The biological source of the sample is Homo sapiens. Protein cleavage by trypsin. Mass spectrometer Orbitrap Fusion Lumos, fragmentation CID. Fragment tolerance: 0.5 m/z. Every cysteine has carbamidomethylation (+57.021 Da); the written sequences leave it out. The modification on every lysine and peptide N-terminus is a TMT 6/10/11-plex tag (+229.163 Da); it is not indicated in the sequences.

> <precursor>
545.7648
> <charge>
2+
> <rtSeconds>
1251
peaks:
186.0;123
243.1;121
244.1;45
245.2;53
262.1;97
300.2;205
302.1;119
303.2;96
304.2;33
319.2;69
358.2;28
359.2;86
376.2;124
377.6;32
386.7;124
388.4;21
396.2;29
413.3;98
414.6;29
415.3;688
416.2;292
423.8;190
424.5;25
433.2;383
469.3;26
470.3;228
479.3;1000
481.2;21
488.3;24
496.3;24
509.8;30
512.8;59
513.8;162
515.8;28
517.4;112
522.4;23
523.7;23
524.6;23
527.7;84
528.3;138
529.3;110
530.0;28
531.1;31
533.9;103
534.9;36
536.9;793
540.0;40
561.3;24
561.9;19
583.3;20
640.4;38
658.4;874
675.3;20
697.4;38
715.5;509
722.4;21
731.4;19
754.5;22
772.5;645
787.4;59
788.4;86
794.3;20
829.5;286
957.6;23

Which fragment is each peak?
245.2 = y2-NH3 | 262.1 = y2 | 302.1 = y3-NH3 | 319.2 = y3 | 358.2 = y4-H2O | 359.2 = y4-NH3 | 376.2 = y4 | 388.4 = a2 | 433.2 = y5 | 517.4 = a3 | 528.3 = y6-H2O or b3-NH3 | 536.9 = precursor-H2O^2 | 640.4 = b4-H2O | 658.4 = b4 | 675.3 = y7 | 697.4 = b5-H2O | 715.5 = b5 | 754.5 = b6-H2O | 772.5 = b6 | 787.4 = y8-NH3 | 829.5 = b7 | 957.6 = b8

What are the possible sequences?
GEELGGGQD
Conf.: 99%